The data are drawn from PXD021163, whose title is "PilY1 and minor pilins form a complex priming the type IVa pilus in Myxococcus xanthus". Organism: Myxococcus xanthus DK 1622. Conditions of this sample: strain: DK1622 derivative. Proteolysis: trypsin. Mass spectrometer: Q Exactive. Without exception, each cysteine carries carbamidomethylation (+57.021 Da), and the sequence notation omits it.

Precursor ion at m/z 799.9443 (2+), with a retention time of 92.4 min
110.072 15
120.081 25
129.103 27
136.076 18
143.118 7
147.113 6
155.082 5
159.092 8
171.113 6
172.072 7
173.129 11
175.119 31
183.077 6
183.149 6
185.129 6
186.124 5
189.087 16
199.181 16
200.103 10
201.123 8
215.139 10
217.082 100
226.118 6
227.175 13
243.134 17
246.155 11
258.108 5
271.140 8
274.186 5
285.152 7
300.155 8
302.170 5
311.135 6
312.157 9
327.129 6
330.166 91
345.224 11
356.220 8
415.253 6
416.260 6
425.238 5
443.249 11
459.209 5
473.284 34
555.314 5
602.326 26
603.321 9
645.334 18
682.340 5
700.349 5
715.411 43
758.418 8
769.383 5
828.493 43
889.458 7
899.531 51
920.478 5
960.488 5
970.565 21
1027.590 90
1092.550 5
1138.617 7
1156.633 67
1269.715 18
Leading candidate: SELLEGAALLEGAVAR
Certainty: very high
Mods: none
Chemical formula: C69H119N19O24
Calculated monoisotopic mass: 1597.8675 Da
Mass error: +4.1 ppm
Matched intensity: 76%
Bond coverage: 14 of 15
Taxon: Myxococcus xanthus
Measured neutral mass: 1597.874 Da
Annotated peaks:
143.118 int. AV-CO
171.113 int. AV
175.119 y1
185.129 int. AL
189.087 a2
199.181 int. LL-CO
200.103 int. GAA
215.139 int. EL-CO
217.082 b2
227.175 int. LL
243.134 int. EL
246.155 y2
258.108 int. EGA
300.155 int. LEG
302.170 a3
312.157 b3-H2O
330.166 b3
345.224 y3
356.220 int. ELL
415.253 a4
416.260 y4
425.238 b4-H2O
443.249 b4
473.284 y5
602.326 y6
682.340 b7-H2O
700.349 b7
715.411 y7
828.493 y8
899.531 y9
970.565 y10
1027.590 y11
1138.617 y12-H2O
1156.633 y12
1269.715 y13
Likely co-fragmented peptide: GNVQPDNILLVCDAMIGQDAVR (3+, m/z 800.06): b2 172.072, b3 271.140, y2 274.186, y6 645.334, y7 758.418, y8 889.458, y9 960.488